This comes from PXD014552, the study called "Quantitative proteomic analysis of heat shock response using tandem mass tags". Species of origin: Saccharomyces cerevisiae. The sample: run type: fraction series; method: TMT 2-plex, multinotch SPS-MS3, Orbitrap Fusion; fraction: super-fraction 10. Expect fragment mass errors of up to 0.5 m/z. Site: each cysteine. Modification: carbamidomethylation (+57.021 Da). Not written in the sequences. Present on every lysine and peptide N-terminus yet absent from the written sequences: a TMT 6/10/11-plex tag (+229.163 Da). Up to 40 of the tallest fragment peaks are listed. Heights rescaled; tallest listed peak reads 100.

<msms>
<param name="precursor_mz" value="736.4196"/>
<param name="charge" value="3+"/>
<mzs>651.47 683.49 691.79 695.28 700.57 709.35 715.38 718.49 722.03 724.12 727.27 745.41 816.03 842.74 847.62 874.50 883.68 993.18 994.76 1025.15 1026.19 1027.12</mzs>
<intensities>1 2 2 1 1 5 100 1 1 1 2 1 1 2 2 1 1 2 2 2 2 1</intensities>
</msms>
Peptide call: unassigned